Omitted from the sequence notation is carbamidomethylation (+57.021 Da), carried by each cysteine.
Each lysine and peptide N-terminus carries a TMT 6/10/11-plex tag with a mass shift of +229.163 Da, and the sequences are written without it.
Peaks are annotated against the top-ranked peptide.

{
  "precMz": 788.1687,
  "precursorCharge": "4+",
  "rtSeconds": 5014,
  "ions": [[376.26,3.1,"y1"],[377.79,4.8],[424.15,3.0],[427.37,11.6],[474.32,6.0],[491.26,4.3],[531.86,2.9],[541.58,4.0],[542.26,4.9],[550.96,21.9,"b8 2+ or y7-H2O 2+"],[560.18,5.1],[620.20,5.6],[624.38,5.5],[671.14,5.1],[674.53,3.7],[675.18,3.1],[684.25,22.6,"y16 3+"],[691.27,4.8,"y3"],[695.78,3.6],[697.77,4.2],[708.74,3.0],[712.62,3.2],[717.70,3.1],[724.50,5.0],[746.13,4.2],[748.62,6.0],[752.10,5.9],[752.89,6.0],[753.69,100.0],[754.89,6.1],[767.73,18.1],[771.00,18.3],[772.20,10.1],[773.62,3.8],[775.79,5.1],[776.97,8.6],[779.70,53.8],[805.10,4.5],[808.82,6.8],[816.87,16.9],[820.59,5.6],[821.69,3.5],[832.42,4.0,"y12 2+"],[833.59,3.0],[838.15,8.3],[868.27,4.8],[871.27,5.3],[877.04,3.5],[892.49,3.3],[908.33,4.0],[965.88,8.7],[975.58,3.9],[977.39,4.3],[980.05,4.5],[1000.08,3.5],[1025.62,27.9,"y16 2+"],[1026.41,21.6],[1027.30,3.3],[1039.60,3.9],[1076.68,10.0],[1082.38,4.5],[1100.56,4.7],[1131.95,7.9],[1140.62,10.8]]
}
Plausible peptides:
1. NDVITVQTPAFAESVTEGDVRWEK (secure)
Modifications: only the fixed ones
Calculated monoisotopic mass: 3148.6446 Da
Precursor error: +0.3 ppm
Explained intensity: 14%
Backbone bonds with an ion: 4 of 23
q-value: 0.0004
From protein: Dihydrolipoyllysine-residue succinyltransferase component of 2-oxoglutarate dehydrogenase complex, mitochondrial (Dlst, Q9D2G2)
Position in protein: 69-92
Protein's organism: Mus musculus
Measured neutral mass: 3148.646 Da

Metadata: Source organism: Mus musculus. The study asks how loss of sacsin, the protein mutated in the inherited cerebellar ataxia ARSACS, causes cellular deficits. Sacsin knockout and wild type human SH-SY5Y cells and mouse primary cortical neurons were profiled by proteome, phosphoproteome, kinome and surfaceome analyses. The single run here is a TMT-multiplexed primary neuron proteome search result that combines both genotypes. Digestion was done with trypsin. The data were collected using CID fragmentation. The fragment scans are low resolution (about ±0.5 m/z).